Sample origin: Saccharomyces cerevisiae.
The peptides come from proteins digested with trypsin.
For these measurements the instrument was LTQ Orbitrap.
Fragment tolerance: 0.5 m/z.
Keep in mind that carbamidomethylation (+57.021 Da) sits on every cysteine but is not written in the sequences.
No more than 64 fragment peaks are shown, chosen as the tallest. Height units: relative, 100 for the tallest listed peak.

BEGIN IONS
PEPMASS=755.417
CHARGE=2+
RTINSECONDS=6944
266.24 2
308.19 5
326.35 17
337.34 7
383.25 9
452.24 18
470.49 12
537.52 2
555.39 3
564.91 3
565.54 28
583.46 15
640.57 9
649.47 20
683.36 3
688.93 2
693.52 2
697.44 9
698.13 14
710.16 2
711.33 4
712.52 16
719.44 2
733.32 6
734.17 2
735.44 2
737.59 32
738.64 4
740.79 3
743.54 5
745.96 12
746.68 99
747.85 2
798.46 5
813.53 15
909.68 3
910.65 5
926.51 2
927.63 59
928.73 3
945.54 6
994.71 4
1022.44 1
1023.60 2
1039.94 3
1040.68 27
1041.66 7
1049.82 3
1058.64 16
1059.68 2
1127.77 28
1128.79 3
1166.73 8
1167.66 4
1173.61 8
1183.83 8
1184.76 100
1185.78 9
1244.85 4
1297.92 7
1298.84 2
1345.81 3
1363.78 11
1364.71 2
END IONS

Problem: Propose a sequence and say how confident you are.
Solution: DPIGSINTFIDALK[Label:13C(6)] [0.99]

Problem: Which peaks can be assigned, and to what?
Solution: 1184.76 -> y11 | 746.68 -> precursor-H2O^2 | 927.63 -> y8 | 1127.77 -> y10 | 565.54 -> y5 | 1040.68 -> y9 | 649.47 -> y12^2 | 452.24 -> b5-H2O or y4 | 326.35 -> b3 | 712.52 -> y6 | 1058.64 -> b10 | 813.53 -> y7 | 583.46 -> b6 | 698.13 -> y13^2 | 470.49 -> b5 | 697.44 -> b7 | 1185.78 -> y11 iso1 | 640.57 -> y12-H2O^2 | 383.25 -> b4 | 1173.61 -> b11 | 1166.73 -> y11-H2O | 337.34 -> y3 | 1297.92 -> y12 | 945.54 -> b9 | 798.46 -> b8 | 910.65 -> y8-NH3 | 308.19 -> b3-H2O | 928.73 -> y8 iso1 | 909.68 -> y8-H2O | 555.39 -> a6 | 1128.79 -> y10 iso1 | 688.93 -> y13-H2O^2 | 1023.60 -> y9-NH3 | 1059.68 -> b10 iso1 | 266.24 -> y2 | 1298.84 -> y12 iso1

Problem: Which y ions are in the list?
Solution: y2, y3, y5, y6, y7, y8, y9, y10, y11, y12 and y13.

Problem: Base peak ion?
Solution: The peak at m/z 1184.76 belongs to y11, i.e. the last 11 residues (GSINTFIDALK), charge 1+.

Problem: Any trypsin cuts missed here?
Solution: None.